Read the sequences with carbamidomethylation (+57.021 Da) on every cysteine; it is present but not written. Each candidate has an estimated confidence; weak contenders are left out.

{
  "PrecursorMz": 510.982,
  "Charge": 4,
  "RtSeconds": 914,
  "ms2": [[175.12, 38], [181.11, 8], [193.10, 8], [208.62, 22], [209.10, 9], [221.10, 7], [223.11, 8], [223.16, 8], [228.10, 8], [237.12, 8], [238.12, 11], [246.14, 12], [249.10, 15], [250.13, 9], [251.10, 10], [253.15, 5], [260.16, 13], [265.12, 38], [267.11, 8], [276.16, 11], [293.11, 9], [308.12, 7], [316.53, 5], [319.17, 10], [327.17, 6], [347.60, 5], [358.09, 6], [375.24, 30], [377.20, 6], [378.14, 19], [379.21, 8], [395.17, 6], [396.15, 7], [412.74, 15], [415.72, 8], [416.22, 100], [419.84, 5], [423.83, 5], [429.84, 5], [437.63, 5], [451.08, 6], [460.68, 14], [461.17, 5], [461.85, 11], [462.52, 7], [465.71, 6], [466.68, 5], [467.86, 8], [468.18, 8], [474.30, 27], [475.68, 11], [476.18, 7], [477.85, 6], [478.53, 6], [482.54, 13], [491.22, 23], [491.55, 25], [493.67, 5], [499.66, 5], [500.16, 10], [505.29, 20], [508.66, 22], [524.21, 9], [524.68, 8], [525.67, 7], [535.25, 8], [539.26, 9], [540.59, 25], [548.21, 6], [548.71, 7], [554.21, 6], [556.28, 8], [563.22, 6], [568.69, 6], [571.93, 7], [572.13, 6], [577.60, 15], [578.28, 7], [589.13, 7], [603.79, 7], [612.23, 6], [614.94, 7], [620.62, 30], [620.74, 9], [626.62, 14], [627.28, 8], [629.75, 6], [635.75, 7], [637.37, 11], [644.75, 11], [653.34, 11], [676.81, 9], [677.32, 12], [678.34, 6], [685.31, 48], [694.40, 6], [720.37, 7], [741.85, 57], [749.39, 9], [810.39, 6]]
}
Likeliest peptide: YEEHLYERDEGDKW(ox)R (0.90)
Modified residues: oxidation on W14; Molecular formula: C89H125N25O31; Calculated monoisotopic mass: 2039.8973 Da; Matched intensity: 27%; Observed mass: 2039.899 Da
Assigned peaks: 741.85 (y(11) 2+); 685.31 (y(10) 2+); 265.12 (a(2)); 175.12 (y(1)); 540.59 (y(12) 3+); 505.29 (y(3)); 378.14 (internal EEH-H2O); 626.62 (y(14) 3+); 677.32 (y(5)); 676.81 (y(10)-NH3 2+); 293.11 (b(2)); 539.26 (y(8) 2+); 396.15 (internal EEH); 810.39 (y(12) 2+); 377.20 (y(2)); 253.15 (y(3) 2+)

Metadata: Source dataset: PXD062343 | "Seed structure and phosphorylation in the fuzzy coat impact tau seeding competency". Sample organism: Homo sapiens. Experimental condition: treatment: GSK3 beta + SAPK4 (MAPK13) + CK1 delta kinases. The sample was digested using trypsin. Fragmentation was carried out by HCD, with Orbitrap Exploris 480 as the instrument.